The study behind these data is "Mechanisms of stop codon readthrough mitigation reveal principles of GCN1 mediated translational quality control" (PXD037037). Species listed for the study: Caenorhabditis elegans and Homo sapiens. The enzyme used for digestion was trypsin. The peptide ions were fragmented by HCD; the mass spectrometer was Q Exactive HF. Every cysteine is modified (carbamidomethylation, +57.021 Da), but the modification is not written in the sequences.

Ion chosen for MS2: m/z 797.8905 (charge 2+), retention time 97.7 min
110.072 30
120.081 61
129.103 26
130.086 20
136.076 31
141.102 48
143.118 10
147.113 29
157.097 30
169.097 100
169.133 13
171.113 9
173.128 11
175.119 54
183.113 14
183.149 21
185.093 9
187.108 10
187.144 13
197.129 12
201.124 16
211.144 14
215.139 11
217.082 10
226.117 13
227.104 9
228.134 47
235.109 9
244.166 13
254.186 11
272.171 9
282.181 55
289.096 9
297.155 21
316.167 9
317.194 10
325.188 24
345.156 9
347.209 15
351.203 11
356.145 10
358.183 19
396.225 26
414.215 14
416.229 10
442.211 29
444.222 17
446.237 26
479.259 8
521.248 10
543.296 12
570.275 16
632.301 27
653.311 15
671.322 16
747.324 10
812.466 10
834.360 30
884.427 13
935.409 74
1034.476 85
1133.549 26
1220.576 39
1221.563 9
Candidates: {"VGAFSVVTSDADEAAR": "99%"}
PTMs: none
Elemental formula: C67H107N19O26
Precursor mass error: +1.9 ppm
Intensity explained: 51%
Bonds covered: 12 of 15
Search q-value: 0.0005
Protein's organism: Caenorhabditis elegans
Precursor neutral mass: 1593.766 Da
Peak labels: immonium F = 120.081, a2 = 129.103, b2 = 157.097, int. SV-H2O = 169.097, int. VT-CO = 173.128, y1 = 175.119, int. VT-H2O = 183.113, int. SV = 187.108, int. VT = 201.124, b3 = 228.134, int. FS = 235.109, y3 = 317.194, b5-H2O = 444.222, y4 = 446.237, b6-H2O = 543.296, y6 = 632.301, y7 = 747.324, y8 = 834.360, y9 = 935.409, y10 = 1034.476, y11 = 1133.549, y12 = 1220.576